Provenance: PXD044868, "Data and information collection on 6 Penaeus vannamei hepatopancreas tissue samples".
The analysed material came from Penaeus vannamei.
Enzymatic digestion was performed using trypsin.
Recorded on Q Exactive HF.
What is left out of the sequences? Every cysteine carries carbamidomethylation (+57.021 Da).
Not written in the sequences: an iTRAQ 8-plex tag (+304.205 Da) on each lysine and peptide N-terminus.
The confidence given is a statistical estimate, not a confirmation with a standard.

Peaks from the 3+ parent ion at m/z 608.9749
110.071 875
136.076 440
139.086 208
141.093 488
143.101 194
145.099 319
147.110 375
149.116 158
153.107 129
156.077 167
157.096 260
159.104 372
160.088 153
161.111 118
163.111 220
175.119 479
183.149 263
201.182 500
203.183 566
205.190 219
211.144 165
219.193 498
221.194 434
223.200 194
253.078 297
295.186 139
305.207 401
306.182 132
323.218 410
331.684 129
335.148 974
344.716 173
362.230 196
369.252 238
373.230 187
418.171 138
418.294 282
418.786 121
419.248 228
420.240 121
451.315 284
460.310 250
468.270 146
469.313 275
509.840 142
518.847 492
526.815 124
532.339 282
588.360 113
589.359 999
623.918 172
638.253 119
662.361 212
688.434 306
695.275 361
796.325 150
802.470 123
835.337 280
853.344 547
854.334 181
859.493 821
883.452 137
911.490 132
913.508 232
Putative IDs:
1. GGLGVGGGLGTGTSDCR (near certain, 99%)
PTMs: only the fixed ones
Molecular formula: C66[13C]7H125N24[15N]O27S
Share of listed intensity explained: 31%
Cleavage: one end was not made by the enzyme
Order not shown by the fragments: G2-L3, T13-D15
Identified fragments: 175.119 (y1); 335.148 (y2); 362.230 (b1); 418.171 (y8-H2O++); 532.339 (b3); 589.359 (b4); 638.253 (y5); 688.434 (b5); 695.275 (y6); 796.325 (y7); 802.470 (b7); 835.337 (y8-H2O); 853.344 (y8); 859.493 (b8)